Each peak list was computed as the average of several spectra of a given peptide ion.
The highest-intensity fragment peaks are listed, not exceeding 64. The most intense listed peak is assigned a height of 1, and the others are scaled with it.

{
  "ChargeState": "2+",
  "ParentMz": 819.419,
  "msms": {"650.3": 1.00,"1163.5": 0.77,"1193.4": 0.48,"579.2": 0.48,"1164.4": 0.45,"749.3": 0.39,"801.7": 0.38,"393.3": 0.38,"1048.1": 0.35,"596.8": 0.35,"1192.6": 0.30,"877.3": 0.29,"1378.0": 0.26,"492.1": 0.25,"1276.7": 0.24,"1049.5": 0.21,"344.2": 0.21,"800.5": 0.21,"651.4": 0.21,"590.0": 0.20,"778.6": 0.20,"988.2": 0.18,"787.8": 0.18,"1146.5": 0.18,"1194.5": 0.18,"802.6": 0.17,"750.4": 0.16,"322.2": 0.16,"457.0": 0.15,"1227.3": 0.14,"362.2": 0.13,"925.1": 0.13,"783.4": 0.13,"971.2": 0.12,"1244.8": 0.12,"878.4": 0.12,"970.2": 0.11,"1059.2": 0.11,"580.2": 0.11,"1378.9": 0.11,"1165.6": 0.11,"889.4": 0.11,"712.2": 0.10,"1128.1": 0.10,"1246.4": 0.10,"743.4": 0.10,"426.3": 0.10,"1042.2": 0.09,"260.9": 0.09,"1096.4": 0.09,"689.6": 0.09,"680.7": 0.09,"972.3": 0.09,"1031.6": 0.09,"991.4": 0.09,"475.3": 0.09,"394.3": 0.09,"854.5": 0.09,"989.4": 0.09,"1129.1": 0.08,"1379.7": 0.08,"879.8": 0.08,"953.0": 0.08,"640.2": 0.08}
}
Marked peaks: 322.2: y2, 393.3: y3, 492.1: y4, 579.2: y5, 650.3: y6, 749.3: y7, 877.3: y9, 991.4: y10, 1048.1: y11, 1163.5: y12, 1276.7: y13, 260.9: b2, 362.2: b3, 590.0: b5, 889.4: b9, 988.2: b10, 1059.2: b11, 1146.5: b12, 344.2: b3-H2O, 457.0: b4-H2O, 743.4: b7-H2O, 475.3: b4 or y4-NH3, 394.3: y3 isotope, 580.2: y5 isotope, 651.4: y6 isotope, 750.4: y7 isotope, 878.4: y9 isotope, 1164.4: y12 isotope
Best match: M[+15.9949]ITIDGNGAVASVAFR
Match confidence: 99%
Elemental formula: C70H116N20O23S | From protein: Probable pyruvate-flavodoxin oxidoreductase (ydbK, P52647) | Location: 1-16 | Residues whose order the peaks leave open: M1-I2, G8-A9, F15-R16

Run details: This sample is of Escherichia coli origin. For these spectra the fragmentation method was CID. Expect fragment mass errors of up to 0.5 m/z.